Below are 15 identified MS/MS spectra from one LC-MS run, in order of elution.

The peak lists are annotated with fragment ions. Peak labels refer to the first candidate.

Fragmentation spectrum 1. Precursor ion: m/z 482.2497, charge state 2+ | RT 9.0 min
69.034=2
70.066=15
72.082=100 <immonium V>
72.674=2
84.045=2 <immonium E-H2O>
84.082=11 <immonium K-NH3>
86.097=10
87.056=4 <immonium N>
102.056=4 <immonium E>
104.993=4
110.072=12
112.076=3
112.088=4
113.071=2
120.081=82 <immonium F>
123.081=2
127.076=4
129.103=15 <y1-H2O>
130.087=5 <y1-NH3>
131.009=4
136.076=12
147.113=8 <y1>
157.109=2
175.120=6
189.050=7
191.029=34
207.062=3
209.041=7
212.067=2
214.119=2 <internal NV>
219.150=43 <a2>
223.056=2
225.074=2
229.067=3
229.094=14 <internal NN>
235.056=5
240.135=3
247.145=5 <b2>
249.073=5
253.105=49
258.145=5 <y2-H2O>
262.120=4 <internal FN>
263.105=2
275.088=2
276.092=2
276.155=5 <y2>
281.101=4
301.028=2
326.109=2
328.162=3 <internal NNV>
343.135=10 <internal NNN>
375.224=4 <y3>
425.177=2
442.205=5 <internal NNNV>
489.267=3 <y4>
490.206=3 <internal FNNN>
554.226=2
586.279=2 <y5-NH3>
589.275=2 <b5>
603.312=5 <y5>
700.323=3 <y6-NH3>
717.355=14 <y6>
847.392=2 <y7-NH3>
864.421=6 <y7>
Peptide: VFNNNVEK (confidence 99%)
Chemical formula: C42H66N12O14; Precursor error: +2.8 ppm; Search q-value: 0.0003; Neutral mass: 962.485 Da

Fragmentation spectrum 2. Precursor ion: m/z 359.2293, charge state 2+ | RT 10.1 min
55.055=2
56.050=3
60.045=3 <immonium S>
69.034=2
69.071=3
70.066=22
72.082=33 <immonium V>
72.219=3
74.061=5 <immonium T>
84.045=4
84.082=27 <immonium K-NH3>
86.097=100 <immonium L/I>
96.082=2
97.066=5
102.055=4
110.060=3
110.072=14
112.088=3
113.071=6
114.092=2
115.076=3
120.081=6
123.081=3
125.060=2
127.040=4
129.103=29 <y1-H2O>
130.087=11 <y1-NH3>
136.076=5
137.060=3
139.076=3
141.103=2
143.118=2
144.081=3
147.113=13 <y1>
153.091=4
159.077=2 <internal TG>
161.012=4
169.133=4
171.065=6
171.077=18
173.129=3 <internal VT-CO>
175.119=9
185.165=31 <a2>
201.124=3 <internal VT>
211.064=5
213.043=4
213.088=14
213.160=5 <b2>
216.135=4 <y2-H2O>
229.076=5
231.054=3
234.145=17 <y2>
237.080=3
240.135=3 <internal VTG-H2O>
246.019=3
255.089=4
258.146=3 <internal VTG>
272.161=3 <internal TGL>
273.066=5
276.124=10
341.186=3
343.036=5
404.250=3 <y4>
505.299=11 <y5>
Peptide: LVTGLSK (confidence 95%)
Chemical formula: C32H60N8O10; Precursor error: +1.1 ppm; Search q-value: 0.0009; Neutral mass: 716.444 Da

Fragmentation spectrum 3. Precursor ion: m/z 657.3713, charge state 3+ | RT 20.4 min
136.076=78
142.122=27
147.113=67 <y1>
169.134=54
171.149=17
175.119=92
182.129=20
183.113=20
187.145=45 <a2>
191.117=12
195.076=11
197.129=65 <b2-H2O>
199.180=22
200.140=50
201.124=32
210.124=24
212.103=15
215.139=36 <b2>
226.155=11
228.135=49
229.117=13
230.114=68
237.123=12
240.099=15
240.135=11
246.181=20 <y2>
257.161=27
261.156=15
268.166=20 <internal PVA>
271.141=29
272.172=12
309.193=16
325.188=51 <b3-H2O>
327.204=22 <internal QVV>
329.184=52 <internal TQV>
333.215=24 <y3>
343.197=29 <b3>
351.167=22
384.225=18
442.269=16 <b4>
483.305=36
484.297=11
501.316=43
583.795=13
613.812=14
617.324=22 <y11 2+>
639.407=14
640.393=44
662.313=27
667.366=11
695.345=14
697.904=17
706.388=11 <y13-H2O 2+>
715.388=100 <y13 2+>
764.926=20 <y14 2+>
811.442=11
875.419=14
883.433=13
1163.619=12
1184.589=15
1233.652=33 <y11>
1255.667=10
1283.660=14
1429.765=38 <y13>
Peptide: ITQVVPVASQERDTLSVK (confidence 90%)
Chemical formula: C85H148N24O29; Precursor error: +3.9 ppm; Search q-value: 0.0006; Neutral mass: 1969.092 Da

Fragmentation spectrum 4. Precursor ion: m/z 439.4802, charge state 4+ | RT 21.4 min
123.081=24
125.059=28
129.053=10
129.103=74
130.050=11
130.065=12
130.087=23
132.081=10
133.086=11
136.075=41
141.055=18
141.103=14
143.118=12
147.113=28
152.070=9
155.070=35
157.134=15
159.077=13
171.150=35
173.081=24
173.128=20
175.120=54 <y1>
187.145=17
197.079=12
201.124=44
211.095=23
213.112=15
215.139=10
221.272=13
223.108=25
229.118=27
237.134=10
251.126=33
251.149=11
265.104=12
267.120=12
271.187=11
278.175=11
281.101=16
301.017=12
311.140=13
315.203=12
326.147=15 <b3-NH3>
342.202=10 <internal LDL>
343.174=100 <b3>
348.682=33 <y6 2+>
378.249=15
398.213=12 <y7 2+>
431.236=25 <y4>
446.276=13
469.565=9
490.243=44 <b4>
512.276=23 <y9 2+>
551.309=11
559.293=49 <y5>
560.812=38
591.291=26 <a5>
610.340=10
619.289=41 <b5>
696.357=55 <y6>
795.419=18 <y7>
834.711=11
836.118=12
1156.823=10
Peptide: RADFELDLVHQANAR (confidence 99%)
Chemical formula: C75H119N25O24; Precursor error: +3.3 ppm; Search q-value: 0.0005; Neutral mass: 1753.892 Da

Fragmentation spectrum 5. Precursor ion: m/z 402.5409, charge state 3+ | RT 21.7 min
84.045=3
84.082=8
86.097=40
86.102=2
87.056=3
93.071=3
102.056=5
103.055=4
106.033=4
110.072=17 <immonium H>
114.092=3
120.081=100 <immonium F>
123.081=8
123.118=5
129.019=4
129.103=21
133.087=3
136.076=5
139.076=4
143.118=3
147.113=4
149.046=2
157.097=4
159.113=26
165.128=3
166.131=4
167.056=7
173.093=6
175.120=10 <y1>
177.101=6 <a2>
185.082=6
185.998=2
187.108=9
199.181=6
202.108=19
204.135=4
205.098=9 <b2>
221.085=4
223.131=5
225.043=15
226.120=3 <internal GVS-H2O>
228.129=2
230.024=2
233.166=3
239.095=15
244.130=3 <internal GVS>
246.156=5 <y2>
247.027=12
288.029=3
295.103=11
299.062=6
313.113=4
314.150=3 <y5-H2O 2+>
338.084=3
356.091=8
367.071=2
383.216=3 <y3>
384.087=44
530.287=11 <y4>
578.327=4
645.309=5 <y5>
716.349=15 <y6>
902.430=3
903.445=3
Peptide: FGVSVADFHAR (confidence 99%)
Chemical formula: C55H80N16O15; Precursor error: +1.6 ppm; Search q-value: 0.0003; Neutral mass: 1204.601 Da

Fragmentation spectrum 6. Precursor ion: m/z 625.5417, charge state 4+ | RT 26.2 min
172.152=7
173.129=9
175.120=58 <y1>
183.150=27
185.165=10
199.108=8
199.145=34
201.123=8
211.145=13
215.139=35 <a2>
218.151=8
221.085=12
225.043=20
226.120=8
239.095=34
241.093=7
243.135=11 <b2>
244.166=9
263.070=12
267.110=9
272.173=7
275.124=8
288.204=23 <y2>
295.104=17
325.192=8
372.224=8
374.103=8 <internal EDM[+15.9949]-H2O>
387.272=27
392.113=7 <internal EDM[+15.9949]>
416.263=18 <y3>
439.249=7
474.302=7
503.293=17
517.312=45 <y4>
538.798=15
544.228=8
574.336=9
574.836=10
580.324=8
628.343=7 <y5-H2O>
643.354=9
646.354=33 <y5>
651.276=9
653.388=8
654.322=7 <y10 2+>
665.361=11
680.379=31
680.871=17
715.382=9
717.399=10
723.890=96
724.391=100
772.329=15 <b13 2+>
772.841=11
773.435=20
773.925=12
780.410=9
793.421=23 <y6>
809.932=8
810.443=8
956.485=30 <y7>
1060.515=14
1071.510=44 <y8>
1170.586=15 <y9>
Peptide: LEDM[+15.9949]VKDSEEHVDYFETQLR (confidence 99%)
Chemical formula: C107H163N27O40S; Precursor error: +4.2 ppm; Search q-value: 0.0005; Neutral mass: 2498.138 Da

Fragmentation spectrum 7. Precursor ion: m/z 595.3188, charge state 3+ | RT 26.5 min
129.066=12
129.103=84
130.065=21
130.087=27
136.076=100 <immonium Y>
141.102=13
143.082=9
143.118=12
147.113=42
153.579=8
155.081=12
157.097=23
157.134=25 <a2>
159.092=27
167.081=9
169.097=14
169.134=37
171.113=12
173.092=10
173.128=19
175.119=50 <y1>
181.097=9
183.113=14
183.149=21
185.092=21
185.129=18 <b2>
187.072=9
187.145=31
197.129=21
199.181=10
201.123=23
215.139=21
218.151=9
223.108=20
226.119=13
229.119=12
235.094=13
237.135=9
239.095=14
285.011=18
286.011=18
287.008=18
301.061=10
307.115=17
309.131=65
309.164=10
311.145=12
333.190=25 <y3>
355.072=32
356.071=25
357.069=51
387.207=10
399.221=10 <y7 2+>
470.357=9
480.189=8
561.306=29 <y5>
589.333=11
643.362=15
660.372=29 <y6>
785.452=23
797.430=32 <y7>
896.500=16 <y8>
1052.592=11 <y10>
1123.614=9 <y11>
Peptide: IAPSYEAGVVHVLDASR (confidence 99%)
Chemical formula: C79H126N22O25; Precursor error: +4.5 ppm; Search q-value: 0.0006; Neutral mass: 1782.935 Da

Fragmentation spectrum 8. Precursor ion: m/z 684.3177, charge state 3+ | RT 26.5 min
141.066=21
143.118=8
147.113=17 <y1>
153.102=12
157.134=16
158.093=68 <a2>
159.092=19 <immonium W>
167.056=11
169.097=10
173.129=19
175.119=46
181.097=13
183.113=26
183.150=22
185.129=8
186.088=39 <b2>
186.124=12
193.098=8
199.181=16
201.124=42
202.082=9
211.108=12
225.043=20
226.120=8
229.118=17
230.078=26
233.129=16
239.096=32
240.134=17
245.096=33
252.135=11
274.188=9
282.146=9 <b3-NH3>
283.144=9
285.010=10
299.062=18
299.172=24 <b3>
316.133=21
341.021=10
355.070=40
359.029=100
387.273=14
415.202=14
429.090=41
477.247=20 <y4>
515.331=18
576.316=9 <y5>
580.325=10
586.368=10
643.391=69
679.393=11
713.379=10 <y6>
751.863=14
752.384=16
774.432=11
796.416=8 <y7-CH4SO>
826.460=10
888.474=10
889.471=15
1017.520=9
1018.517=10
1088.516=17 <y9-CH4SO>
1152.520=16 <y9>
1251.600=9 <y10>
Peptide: NALDAPM[+15.9949]AVYEM[+15.9949]HVGSWK (confidence 90%)
Chemical formula: C90H135N23O28S2; Precursor error: +1.2 ppm; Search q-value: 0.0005; Neutral mass: 2049.931 Da

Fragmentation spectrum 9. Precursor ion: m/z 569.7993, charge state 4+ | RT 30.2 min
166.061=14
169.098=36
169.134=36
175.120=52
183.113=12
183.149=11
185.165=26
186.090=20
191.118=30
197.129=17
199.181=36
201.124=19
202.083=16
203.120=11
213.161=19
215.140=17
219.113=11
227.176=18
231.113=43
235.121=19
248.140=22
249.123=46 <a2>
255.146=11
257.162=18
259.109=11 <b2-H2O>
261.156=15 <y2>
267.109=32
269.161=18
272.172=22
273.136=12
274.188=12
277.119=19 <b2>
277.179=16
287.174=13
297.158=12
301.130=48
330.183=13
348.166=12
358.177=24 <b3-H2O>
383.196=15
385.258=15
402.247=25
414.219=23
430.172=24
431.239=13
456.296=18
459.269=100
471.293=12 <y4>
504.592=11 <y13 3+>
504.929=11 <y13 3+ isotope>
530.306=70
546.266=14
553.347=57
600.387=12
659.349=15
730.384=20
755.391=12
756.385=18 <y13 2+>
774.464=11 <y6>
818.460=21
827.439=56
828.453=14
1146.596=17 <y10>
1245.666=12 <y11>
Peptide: EFVLIYHEVGDEAFRPLNK (confidence 90%)
Chemical formula: C106H158N26O30; Precursor error: +1.9 ppm; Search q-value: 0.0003; Neutral mass: 2275.168 Da

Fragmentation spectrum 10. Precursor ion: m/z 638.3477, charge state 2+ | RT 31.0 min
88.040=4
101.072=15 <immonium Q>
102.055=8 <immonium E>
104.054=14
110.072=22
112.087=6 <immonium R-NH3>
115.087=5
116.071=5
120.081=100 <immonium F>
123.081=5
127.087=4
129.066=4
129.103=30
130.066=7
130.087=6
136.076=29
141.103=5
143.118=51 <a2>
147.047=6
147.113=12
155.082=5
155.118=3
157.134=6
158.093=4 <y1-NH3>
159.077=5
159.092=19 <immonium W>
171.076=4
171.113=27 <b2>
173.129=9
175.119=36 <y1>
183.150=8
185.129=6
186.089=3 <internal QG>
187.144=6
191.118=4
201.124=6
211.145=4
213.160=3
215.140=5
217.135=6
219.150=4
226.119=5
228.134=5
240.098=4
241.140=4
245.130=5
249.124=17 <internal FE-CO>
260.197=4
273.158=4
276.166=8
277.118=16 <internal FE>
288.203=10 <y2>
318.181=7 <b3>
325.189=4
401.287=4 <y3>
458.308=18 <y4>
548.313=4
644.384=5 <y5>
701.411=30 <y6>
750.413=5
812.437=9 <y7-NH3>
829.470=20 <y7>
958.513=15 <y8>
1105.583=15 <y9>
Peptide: AVFEQGWGLIR (confidence 99%)
Chemical formula: C60H90N16O15; Precursor error: +2.9 ppm; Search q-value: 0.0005; Neutral mass: 1274.681 Da

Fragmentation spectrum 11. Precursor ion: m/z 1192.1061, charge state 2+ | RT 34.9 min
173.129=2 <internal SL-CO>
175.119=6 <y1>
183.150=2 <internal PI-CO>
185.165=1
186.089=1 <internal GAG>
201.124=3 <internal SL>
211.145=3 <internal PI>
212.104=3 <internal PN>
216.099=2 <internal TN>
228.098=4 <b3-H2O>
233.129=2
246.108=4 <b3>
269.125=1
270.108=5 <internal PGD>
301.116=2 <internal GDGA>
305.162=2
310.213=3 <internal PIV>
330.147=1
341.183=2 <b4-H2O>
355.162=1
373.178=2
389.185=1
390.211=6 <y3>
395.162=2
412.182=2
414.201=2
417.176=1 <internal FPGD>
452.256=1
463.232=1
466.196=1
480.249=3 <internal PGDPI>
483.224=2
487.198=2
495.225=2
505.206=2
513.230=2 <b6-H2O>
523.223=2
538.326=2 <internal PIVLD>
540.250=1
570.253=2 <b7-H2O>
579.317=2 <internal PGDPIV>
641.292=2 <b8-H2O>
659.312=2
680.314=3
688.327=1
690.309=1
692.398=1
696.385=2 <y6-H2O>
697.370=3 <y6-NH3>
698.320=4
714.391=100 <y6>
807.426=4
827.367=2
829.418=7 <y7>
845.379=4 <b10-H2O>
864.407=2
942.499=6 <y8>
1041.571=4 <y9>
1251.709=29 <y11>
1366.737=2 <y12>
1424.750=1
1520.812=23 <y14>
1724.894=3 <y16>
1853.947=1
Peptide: SASLGDGAGFPGDPIVLDPNITNR (confidence 90%)
Chemical formula: C103H163N29O36; Precursor error: +6.8 ppm; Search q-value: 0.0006; Neutral mass: 2382.198 Da

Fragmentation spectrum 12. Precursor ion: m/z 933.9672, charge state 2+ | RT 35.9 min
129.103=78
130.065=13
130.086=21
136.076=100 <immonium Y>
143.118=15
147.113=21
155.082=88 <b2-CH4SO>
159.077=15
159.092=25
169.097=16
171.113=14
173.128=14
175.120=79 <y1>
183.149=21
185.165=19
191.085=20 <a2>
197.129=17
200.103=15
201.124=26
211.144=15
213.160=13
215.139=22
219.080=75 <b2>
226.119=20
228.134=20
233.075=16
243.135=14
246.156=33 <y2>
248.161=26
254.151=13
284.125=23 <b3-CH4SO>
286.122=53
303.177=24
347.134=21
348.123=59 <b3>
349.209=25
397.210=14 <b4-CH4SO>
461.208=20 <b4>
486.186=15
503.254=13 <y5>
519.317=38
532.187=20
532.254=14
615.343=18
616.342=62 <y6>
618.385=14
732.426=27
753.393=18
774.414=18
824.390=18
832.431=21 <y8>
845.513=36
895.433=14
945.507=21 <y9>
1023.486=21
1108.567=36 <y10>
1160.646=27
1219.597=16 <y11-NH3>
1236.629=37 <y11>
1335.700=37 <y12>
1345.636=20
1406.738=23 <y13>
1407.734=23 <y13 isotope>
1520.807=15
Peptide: M[+15.9949]AELAVQYLTDLGAEAR (confidence 99%)
Chemical formula: C80H131N21O28S; Precursor error: +0.3 ppm; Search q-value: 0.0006; Neutral mass: 1865.920 Da

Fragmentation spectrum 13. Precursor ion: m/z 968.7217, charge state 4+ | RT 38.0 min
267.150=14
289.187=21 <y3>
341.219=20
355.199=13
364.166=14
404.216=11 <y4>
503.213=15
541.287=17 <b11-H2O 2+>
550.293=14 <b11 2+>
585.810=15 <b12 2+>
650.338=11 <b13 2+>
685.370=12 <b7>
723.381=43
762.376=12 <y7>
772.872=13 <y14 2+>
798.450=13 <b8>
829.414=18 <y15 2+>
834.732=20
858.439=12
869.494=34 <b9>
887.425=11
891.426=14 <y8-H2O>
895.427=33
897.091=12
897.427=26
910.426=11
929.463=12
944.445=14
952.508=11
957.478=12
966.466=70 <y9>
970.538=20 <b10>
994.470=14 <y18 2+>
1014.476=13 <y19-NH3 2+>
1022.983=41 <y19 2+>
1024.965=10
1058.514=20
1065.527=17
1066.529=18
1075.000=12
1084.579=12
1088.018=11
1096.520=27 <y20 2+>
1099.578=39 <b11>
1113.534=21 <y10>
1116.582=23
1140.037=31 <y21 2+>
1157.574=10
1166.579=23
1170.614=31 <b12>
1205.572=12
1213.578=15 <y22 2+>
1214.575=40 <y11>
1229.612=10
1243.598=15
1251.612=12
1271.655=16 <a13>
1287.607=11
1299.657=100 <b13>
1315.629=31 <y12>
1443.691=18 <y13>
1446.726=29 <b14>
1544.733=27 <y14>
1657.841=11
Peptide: AAVTADRIATEAEFFSFGTNDLTQTTFGFSRDDAAK (confidence 99%)
Chemical formula: C170H255N45O59; Precursor error: +6.2 ppm; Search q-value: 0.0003; Neutral mass: 3870.858 Da

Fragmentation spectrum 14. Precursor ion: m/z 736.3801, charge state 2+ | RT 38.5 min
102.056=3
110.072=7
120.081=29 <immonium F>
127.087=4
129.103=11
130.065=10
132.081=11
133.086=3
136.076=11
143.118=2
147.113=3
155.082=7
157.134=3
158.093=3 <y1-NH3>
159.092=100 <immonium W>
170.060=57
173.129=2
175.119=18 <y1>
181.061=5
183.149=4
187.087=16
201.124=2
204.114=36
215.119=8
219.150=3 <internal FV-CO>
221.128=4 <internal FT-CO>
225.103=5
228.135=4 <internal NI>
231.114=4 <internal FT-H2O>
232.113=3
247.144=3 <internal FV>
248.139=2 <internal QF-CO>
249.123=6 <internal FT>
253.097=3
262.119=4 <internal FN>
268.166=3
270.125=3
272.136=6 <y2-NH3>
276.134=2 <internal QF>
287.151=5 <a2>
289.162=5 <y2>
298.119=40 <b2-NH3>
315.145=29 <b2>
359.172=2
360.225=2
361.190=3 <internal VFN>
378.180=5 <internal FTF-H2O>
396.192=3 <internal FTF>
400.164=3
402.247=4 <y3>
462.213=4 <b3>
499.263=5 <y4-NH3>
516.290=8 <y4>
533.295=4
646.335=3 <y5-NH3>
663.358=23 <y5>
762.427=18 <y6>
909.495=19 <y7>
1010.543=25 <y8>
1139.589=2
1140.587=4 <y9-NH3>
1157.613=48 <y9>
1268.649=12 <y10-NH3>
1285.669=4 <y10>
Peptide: WQFTFVFNINR (confidence 99%)
Chemical formula: C72H98N18O16; Precursor error: +3.3 ppm; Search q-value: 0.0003; Neutral mass: 1470.746 Da

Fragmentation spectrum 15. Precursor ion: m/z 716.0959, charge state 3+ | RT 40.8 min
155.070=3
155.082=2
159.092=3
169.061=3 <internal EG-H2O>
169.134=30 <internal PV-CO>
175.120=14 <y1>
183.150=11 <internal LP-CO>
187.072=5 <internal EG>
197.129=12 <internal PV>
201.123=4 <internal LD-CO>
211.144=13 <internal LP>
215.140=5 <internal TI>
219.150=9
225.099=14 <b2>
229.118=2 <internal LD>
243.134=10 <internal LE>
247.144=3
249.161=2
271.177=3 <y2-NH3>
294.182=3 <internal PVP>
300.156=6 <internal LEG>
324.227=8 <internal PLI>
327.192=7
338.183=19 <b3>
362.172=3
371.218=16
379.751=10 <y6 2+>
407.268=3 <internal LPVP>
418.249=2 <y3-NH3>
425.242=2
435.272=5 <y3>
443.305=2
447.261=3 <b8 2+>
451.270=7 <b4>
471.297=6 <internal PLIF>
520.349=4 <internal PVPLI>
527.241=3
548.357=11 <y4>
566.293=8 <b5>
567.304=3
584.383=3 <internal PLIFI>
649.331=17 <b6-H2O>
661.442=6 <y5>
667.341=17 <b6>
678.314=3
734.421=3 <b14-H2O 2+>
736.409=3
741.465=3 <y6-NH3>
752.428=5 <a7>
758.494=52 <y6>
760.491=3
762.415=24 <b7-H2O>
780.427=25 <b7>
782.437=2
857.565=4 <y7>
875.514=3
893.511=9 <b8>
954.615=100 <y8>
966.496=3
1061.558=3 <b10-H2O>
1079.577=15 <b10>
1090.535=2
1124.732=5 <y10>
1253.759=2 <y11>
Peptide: SHLLDTILEGLPVPLIFIR (confidence 99%)
Chemical formula: C102H168N24O26; Precursor error: +4.5 ppm; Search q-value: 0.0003; Neutral mass: 2145.266 Da

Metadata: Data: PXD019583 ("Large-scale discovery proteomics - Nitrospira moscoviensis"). Material from Nitrospira moscoviensis was analysed. Digest: trypsin. Acquisition instrument: Q Exactive.